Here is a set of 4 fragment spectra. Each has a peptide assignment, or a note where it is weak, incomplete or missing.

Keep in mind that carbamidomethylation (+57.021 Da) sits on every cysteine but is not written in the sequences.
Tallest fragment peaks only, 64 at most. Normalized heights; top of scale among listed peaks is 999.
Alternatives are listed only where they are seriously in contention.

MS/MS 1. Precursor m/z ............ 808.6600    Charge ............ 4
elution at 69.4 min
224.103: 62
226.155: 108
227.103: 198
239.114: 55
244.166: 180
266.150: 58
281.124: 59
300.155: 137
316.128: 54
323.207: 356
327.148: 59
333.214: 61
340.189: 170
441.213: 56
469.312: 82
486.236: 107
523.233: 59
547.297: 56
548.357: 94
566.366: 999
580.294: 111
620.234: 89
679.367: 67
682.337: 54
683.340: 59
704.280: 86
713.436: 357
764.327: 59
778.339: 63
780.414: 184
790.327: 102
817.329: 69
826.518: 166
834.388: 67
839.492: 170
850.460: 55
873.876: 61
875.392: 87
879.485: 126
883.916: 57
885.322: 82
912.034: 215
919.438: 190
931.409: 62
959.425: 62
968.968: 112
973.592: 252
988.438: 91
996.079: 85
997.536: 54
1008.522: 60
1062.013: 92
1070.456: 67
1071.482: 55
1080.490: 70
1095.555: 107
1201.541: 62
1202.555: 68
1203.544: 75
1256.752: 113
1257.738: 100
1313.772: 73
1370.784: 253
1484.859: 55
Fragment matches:
- y2, 244.17
- y4, 469.31
- y5, 566.37
- y6, 713.44
- y7, 826.52
- y8, 973.59
- y11, 1256.75
- y12, 1313.77
- y13, 1370.78
- y17++, 912.03
- y19++, 996.08
- b16++, 931.41
- b18++, 988.44
- b20++, 1080.49
- b22++, 1203.54
- y2-H2O, 226.16
- b20-H2O++, 1071.48
- int PE, 227.10
- int PAP, 266.15
- int PPK, 323.21
- int PEL, 340.19
Peptide candidates:
- CDTPPPCPRCPAPELLGGPSVFLFPPKPK (0.90)
Molecular formula: C147H227N37O39S3 | From protein: Immunoglobulin heavy constant gamma 3 (IGHG3, P01860) | Location: 150-178

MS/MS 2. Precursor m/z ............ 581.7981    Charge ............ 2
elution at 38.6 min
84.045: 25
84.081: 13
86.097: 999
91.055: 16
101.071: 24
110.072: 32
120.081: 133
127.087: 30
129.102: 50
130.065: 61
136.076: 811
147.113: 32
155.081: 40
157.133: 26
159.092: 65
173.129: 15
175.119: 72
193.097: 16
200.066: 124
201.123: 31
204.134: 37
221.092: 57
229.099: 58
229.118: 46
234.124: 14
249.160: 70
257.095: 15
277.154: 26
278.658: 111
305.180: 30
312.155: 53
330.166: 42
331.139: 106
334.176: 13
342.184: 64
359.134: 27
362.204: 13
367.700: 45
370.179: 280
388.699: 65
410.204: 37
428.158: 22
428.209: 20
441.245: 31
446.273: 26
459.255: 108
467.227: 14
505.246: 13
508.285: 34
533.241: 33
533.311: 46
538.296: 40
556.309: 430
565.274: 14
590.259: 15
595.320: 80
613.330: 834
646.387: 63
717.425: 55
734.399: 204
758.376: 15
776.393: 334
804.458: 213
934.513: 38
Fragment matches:
- y1, 147.11
- y2, 204.13
- y3, 305.18
- y4, 362.20
- y5, 459.26
- y6, 556.31
- y6++, 278.66
- y7, 613.33
- y8, 776.39
- y8++, 388.70
- y1-H2O, 129.10
- y5-H2O, 441.25
- y6-H2O, 538.30
- y7-H2O, 595.32
- y8-H2O, 758.38
- int GP-CO, 127.09
- int GP, 155.08
- int YG-CO, 193.10
- int YG, 221.09
- int LY-CO, 249.16
- int LY, 277.15
- int LYG, 334.18
- int PPGTG, 410.20
- imm(K-NH3), 84.08
- imm(L/I), 86.10
- imm(Y), 136.08
Peptide candidates:
- CLLYGPPGTGK (0.99)
Molecular formula: C52H83N13O15S | From protein: 26S proteasome regulatory subunit 10B (PSMC6, P62333) | Location: 170-180

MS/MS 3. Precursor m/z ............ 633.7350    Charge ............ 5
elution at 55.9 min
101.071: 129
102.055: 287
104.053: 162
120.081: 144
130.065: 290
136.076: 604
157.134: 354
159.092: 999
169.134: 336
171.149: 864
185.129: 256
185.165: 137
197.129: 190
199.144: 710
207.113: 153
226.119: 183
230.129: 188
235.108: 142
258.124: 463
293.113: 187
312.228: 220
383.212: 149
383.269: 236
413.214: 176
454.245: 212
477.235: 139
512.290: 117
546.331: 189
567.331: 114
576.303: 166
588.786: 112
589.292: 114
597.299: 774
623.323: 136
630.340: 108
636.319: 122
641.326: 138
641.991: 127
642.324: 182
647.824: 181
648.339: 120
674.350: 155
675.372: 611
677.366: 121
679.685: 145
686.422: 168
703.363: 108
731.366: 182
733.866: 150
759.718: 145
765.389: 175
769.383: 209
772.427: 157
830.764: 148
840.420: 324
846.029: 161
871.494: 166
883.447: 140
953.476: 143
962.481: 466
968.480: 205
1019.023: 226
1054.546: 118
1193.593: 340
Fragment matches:
- y7, 883.45
- y16+++, 589.29
- y18++, 962.48
- y18+++, 641.99
- y19++, 1019.02
- y19+++, 679.69
- y20++, 1054.55
- y20+++, 703.36
- y21+++, 765.39
- y23+++, 830.76
- b2, 199.14
- b3, 312.23
- b4, 383.27
- b5, 546.33
- b6, 675.37
- b7, 772.43
- b8, 871.49
- y10-NH3, 1193.59
- y10-NH3++, 597.30
- y13-H2O++, 731.37
- y18-H2O++, 953.48
- a2, 171.15
- p-NH3^5, 630.34
- int LA-CO, 157.13
- int PV-CO, 169.13
- int LA, 185.13
- int PV, 197.13
- int AY-CO, 207.11
- int PQ, 226.12
- int WA-CO, 230.13
- int AY, 235.11
- int WA, 258.12
- int YE, 293.11
- int PVWA, 454.25
- int LAYE, 477.24
- imm(Q), 101.07
- imm(E), 102.06
- imm(Y), 136.08
- imm(W), 159.09
- y18+++ isotope, 642.32
Peptide candidates:
- VVLAYEPVWAIGTGKTATPQQAQ[Deamidated]EVHEKL (0.45)
- VVLAYEPVWAIGTGKTATPQ[Deamidated]QAQEVHEKL (0.20)
- VVLAYEPVWAIGTGKTATPQQ[Deamidated]AQEVHEKL (0.20)
Too few site-determining ions to place the modification firmly.
From protein: Triosephosphate isomerase (TPI1, P60174) | Location: 161-189

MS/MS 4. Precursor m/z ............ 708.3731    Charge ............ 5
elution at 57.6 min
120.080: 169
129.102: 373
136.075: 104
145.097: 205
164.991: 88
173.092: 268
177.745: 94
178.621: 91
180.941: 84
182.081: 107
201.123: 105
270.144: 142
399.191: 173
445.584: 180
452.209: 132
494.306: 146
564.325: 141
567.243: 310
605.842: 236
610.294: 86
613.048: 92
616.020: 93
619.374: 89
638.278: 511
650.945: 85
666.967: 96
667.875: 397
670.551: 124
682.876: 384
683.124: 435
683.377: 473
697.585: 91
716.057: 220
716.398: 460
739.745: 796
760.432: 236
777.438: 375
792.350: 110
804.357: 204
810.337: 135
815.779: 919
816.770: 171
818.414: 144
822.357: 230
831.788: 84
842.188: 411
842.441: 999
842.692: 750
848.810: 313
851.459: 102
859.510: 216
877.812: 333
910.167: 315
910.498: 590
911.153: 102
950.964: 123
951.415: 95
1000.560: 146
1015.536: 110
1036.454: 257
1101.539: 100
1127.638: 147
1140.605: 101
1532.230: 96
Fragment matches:
- y7, 760.43
- y8, 859.51
- y9++, 494.31
- y12++, 667.88
- y12+++, 445.58
- y19+++, 716.06
- y20+++, 739.75
- y21+++, 777.44
- y22+++, 815.78
- y23+++, 848.81
- y24+++, 877.81
- y25+++, 910.17
- b2, 173.09
- b3, 270.14
- b8-H2O, 792.35
- a2, 145.10
- int PPQED, 567.24
- int PPQEDA, 638.28
- imm(Y), 136.08
- y19+++ isotope, 716.40
- y25+++ isotope, 910.50
Peptide candidates:
- ATPPQEDAPSVDIANIRMPSLPSYKVGDKIATR (0.90)
Molecular formula: C154H253N43O50S | From protein: Transketolase (TKT, P29401) | Location: 286-318

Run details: Sample organism: Homo sapiens. Precursors were fragmented using HCD.